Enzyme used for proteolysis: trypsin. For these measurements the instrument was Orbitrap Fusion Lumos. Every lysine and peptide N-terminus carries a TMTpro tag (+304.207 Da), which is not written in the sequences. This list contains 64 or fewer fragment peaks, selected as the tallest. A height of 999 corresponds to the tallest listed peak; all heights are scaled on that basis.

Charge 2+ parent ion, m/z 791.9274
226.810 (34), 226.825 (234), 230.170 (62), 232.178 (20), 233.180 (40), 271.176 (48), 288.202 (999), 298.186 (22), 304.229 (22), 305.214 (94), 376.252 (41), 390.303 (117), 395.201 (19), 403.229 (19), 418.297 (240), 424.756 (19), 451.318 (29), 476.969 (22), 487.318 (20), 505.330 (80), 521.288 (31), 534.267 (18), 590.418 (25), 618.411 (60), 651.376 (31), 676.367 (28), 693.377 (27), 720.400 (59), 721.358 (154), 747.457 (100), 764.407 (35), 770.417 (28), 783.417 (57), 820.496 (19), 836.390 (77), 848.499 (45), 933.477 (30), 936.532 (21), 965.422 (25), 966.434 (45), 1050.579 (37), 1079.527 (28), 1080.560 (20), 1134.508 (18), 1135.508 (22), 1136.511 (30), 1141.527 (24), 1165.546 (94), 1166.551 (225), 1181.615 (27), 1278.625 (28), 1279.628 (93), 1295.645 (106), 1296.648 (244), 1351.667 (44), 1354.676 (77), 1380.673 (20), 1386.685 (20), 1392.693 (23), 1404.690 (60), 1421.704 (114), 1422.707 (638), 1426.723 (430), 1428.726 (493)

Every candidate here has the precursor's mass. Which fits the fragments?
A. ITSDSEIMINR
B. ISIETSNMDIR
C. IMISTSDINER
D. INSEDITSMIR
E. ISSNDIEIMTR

The answer is B, ISIETSNMDIR. Per candidate, the matched b and y ions number 4 for A, 12 for B, 2 for C, 5 for D and 3 for E.

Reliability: 0.99
Peaks accounted for: y2-NH3 (271.176), y2 (288.202), intact tag (305.214), a1 (390.303), y3 (403.229), b1 (418.297), b2-H2O (487.318), b2 (505.330), y4 (534.267), a3 (590.418), b3 (618.411), b4 (747.457), precursor-NH3^2+ (783.417), y7 (836.390), b5 (848.499), y8 (965.422), y10 (1165.546), b9-NH3 (1278.625), b9 (1295.645)